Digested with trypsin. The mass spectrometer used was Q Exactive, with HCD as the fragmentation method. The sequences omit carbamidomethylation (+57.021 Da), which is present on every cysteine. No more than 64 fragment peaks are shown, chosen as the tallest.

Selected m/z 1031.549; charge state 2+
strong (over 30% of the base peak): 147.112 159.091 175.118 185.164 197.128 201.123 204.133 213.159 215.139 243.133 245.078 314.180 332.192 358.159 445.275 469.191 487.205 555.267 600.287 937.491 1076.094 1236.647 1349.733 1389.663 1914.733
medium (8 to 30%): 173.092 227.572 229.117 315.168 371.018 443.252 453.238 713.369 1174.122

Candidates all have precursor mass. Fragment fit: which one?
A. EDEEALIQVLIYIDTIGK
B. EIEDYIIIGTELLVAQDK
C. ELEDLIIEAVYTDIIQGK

Which one? C, ELEDLIIEAVYTDIIQGK.

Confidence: 0.99
Marked peaks: 147.112 (y1+), 201.123 (DL-CO internal), 204.133 (y2+), 215.139 (a2+), 229.117 (DL internal), 243.133 (b2+), 245.078 (ED internal), 314.180 (y3-H2O+), 315.168 (y3-NH3+), 332.192 (y3+), 358.159 (LED internal), 443.252 (TDII internal), 445.275 (y4+), 469.191 (b4-H2O+), 487.205 (b4+), 600.287 (b5+), 713.369 (b6+), 937.491 (y8+), 1236.647 (y11+), 1349.733 (y12+)